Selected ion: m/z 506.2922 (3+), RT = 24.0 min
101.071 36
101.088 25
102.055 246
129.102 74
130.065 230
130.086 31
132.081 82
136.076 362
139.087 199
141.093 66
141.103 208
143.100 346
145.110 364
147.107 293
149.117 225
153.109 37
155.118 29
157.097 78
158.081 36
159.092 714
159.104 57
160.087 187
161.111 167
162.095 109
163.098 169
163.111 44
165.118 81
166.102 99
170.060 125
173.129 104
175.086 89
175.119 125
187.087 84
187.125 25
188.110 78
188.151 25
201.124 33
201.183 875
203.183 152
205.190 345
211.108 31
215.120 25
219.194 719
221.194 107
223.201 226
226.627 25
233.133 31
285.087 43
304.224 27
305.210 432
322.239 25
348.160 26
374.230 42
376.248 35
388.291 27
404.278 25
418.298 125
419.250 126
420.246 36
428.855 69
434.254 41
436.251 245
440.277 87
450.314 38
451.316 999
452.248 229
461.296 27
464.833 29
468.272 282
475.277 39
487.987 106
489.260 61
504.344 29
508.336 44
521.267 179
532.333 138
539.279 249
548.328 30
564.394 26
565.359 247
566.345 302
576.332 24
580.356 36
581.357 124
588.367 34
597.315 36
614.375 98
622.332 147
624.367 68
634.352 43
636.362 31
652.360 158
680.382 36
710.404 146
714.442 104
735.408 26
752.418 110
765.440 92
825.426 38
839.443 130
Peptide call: (itraq8)-M(ox)SIIWDK(itraq8)
Probability: 50%
Runners-up: (itraq8)-M(ox)SLIWDK(itraq8) 50%
Observed mass: 1515.855 Da
Peaks accounted for for the leading candidate: 451.316 y_1; 159.092 imm. W; 305.210 tag ion; 566.345 y_2; 539.279 b_2; 452.248 b_1; 521.267 b_2-H2O; 652.360 b_3; 752.418 y_3; 765.440 b_4; 624.367 a_3; 634.352 b_3-H2O; 475.277 b_2-CH4SO; 588.367 b_3-CH4SO; 548.328 y_2-H2O; 735.408 y_3-NH3

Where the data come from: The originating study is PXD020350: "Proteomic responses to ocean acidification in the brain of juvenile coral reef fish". The specimen is from Acanthochromis polyacanthus. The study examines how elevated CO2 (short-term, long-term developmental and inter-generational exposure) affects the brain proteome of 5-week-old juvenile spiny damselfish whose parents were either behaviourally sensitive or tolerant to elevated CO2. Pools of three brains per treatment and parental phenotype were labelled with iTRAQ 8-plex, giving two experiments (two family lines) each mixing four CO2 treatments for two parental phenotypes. Experimental condition: material: whole brain; time: juvenile, 5 weeks old; extract: protein, tryptic peptides, SCX fractionated; mixed channels: control and elevated CO2 (short-term, long-term, inter-generational) for sensitive and tolerant parental phenotypes. Digested with trypsin. For these measurements the instrument was Q Exactive HF.